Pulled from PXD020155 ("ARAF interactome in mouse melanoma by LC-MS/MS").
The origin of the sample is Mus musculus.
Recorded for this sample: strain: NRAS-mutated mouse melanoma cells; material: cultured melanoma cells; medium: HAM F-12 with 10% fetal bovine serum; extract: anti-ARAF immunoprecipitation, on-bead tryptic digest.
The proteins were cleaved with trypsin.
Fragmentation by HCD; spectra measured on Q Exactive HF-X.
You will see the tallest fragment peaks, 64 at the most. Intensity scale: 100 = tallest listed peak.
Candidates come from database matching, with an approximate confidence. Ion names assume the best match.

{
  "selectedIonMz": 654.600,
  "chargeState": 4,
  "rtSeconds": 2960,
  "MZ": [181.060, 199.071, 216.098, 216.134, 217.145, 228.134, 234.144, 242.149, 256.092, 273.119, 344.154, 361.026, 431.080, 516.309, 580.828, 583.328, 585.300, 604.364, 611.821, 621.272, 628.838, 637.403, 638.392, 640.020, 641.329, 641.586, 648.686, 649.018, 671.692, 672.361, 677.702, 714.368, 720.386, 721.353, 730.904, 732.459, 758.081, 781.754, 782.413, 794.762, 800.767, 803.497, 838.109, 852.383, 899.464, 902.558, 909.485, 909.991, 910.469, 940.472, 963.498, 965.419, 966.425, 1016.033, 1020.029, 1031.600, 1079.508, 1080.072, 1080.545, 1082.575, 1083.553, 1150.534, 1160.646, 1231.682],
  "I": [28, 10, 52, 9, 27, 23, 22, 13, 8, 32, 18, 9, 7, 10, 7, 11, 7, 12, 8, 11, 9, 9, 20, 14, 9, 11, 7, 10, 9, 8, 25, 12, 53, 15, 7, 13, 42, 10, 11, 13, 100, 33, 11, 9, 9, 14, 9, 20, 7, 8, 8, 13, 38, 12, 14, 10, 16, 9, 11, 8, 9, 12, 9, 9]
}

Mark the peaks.
b2-NH3 at 199.07 | b2 at 216.10 | y2-H2O at 216.13 | y2 at 234.14 | int. IQ at 242.15 | b3-NH3 at 256.09 | b3 at 273.12 | b4 at 344.15 | y9++ at 516.31 | y10++ at 580.83 | b6 at 585.30 | y5 at 604.36 | y19+++ at 677.70 | b21+++ at 714.37 | y20+++ at 720.39 | y14++ at 730.90 | y6 at 732.46 | y21+++ at 758.08 | y22+++ at 781.75 | b23+++ at 794.76 | y23+++ at 800.77 | y7 at 803.50 | y8 at 902.56 | y17++ at 909.49 | y17++ 13C at 909.99 | y19++ at 1016.03 | y9 at 1031.60 | y20++ at 1080.07 | y10 at 1160.65 | y11 at 1231.68

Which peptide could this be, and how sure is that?
SQGAIQGRPPYAASAEEVAKELKSK
Certainty: very high

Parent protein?
Constitutive coactivator of PPAR-gamma-like protein 1 (FAM120A, Q6A0A9), residues 1008 to 1032.

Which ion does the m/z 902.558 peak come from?
The identity of the m/z 902.558 peak is y8: the last 8 residues (VAKELKSK), charge 1+.